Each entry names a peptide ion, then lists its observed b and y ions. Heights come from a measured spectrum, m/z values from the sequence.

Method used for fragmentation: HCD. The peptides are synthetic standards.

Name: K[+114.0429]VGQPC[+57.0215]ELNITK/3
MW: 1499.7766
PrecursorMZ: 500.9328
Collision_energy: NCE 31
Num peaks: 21
147.113 170 y1
200.121 20 b3^2
248.160 280 y2
264.150 30 b4^2
312.677 90 b5^2
342.214 290 b2
361.245 80 y3
392.692 20 b6^2
399.235 100 b3
439.226 10 y7^2
457.213 30 b7^2
475.287 250 y4
487.752 999 y8^2
527.294 869 b4
588.372 430 y5
624.346 120 b5
717.414 659 y6
784.377 40 b6
877.445 270 y7
913.420 70 b7
974.498 280 y8

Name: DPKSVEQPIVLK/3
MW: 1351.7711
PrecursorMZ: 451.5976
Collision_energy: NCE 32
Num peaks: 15
147.113 400 y1
213.087 80 b2
260.197 500 y2
285.205 420 y5^2
328.666 120 b6^2
341.182 150 b3
359.265 519 y3
392.695 40 b7^2
428.214 170 b4
472.349 200 y4
527.282 240 b5
569.402 999 y5
656.325 370 b6
697.461 20 y6
784.384 80 b7

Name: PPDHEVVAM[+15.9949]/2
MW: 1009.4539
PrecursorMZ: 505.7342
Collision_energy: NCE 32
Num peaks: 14
166.053 999 y1
237.090 709 y2
288.624 130 b5^2
310.140 60 b3
336.159 50 y3
338.158 220 b6^2
387.693 100 b7^2
423.211 30 b8^2
447.199 120 b4
576.241 440 b5
675.310 719 b6
774.378 490 b7
845.415 210 b8
913.408 30 y8

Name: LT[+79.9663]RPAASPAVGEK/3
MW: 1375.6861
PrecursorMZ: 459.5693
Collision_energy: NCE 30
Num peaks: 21
147.113 230 y1
276.155 60 y2
300.671 799 y6^2
310.152 90 b5^2
333.177 380 y3
344.187 80 y7^2
345.670 100 b6^2
389.186 50 b7^2
432.245 410 y4
437.713 30 b8^2
451.206 30 b3
503.282 519 y5
541.801 50 y11^2
600.335 999 y6
619.296 90 b5
687.367 190 y7
690.333 160 b6
758.404 70 y8
777.365 60 b7
829.441 20 y9
926.494 70 y10

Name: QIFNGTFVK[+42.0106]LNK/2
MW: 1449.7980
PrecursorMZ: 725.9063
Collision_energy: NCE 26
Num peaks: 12
147.113 130 y1
242.150 360 b2
261.156 230 y2
374.240 230 y3
389.218 110 b3
544.345 300 y4
643.414 220 y5
790.482 290 y6
891.530 240 y7
948.551 420 y8
1062.594 450 y9
1209.663 999 y10

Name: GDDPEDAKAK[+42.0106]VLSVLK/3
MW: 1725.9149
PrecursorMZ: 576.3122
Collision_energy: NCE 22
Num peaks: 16
173.056 115 b2
288.083 184 b3
385.135 23 b4
446.297 23 y4
450.300 11 y8^2
514.347 34 y9^2
535.243 23 b10^2
549.866 103 y10^2
559.381 34 y5
584.778 11 b11^2
607.379 126 y11^2
629.205 11 b6
658.450 46 y6
671.901 230 y12^2
720.427 999 y13^2
777.940 356 y14^2

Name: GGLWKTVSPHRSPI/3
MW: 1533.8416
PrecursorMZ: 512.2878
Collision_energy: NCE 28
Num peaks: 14
132.102 125 y1
228.134 125 b3
229.155 250 y2
305.177 125 y5^2
353.703 999 y6^2
397.219 375 y7^2
472.288 250 y4
497.277 624 y9^2
561.325 749 y10^2
609.347 250 y5
654.365 999 y11^2
706.399 624 y6
793.432 250 y7
829.457 250 b8

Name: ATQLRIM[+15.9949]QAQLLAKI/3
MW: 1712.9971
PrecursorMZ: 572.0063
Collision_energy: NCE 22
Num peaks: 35
132.102 100 y1
173.092 300 b2
260.197 90 y2
285.672 30 b5^2
301.151 70 b3
331.234 70 y3
342.214 30 b6^2
343.234 30 y6^2
378.753 20 y7^2
414.235 30 b4
415.731 80 b7^2
444.318 100 y4
479.761 130 b8^2
515.279 170 b9^2
516.299 60 y9^2
557.402 130 y5
570.336 60 b5
572.842 90 y10^2
579.308 160 b10^2
635.850 160 b11^2
650.892 200 y11^2
683.420 50 b6
685.461 150 y6
692.392 80 b12^2
707.434 529 y12^2
727.911 90 b13^2
756.498 50 y7
771.463 999 y13^2
791.958 50 b14^2
821.987 50 y14^2
830.455 20 b7
884.556 60 y8
958.514 10 b8
1029.551 20 b9
1144.676 10 y10

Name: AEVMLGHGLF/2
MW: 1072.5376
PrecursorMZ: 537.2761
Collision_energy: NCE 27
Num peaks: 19
166.086 769 y1
201.087 999 b2
279.170 30 y2
300.155 420 b3
322.182 20 y6^2
336.192 30 y3
387.702 30 y7^2
437.236 180 y8^2
454.737 30 b9^2
473.251 130 y4
530.272 370 y5
544.280 40 b5
643.356 500 y6
738.360 20 b7
774.397 849 y7
795.382 130 b8
873.465 789 y8
908.466 290 b9
1002.508 30 y9

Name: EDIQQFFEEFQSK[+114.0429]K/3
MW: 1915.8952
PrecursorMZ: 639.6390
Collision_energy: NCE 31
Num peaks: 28
147.113 170 y1
245.077 440 b2
302.674 40 y4^2
358.161 110 b3
376.208 210 y5^2
389.251 240 y2
440.730 40 y6^2
476.283 999 y3
486.219 140 b4
505.251 90 y7^2
578.785 260 y8^2
604.341 629 y4
614.278 290 b5
652.320 250 y9^2
716.349 240 y10^2
751.410 799 y5
761.346 310 b6
780.378 160 y11^2
836.920 60 y12^2
880.452 619 y6
894.434 30 y13^2
908.415 80 b7
1009.495 579 y7
1037.457 60 b8
1156.563 280 y8
1166.500 60 b9
1303.632 130 y9
1431.690 30 y10

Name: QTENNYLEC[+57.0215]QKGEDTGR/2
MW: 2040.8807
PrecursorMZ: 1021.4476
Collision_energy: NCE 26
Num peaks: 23
230.114 80 b2
232.140 140 y2
333.188 999 y3
359.156 60 b3
448.215 280 y4
577.258 80 y5
634.279 879 y6
762.374 240 y7
785.352 130 y13^2
842.373 260 y14^2
863.389 70 b7
890.433 120 y8
906.894 390 y15^2
957.418 190 y16^2
992.432 80 b8
1050.463 509 y9
1179.506 599 y10
1292.590 460 y11
1408.616 90 b11
1455.653 230 y12
1569.696 130 y13
1683.739 100 y14
1709.707 200 b14

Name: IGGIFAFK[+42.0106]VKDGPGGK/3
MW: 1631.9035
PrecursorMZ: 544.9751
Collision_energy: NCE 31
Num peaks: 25
147.113 20 y1
171.113 140 b2
204.134 30 y2
228.134 250 b3
261.156 20 y3
341.218 20 b4
358.208 40 y4
415.230 200 y5
464.267 70 y9^2
488.287 10 b5
530.257 110 y6
537.801 300 y10^2
573.319 310 y11^2
638.358 10 b12^2
646.854 849 y12^2
658.352 210 y7
703.396 70 y13^2
706.392 10 b7
731.906 280 y14^2
757.420 250 y8
760.417 999 y15^2
927.526 200 y9
1074.594 240 y10
1145.631 150 y11
1292.700 60 y12

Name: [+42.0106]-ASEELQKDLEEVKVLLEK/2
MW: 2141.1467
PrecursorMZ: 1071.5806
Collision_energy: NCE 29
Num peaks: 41
147.113 70 y1
201.087 40 b2
276.155 160 y2
330.130 280 b3
389.239 410 y3
459.172 999 b4
502.324 599 y4
572.256 450 b5
593.285 30 b10^2
601.392 270 y5
657.807 30 b11^2
700.315 50 b6
707.341 20 b12^2
721.927 90 y12^2
729.487 230 y6
785.956 100 y13^2
820.923 220 b14^2
828.410 20 b7
828.555 120 y7
842.498 220 y14^2
877.465 150 b15^2
907.019 190 y15^2
934.007 90 b16^2
943.437 280 b8
957.598 130 y8
971.541 50 y16^2
998.528 140 b17^2
1015.057 160 y17^2
1056.521 150 b9
1086.641 130 y9
1185.563 120 b10
1199.725 150 y10
1314.751 280 y11
1413.674 180 b12
1442.846 190 y12
1541.769 60 b13
1570.905 80 y13
1640.838 80 b14
1683.989 30 y14
1753.922 60 b15
1867.006 20 b16

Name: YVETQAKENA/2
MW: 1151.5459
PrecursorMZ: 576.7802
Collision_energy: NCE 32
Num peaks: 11
204.098 70 y2
263.139 909 b2
392.182 240 b3
461.235 370 y4
493.229 70 b4
532.273 470 y5
660.331 240 y6
761.379 589 y7
890.421 999 y8
949.463 80 b8
989.490 140 y9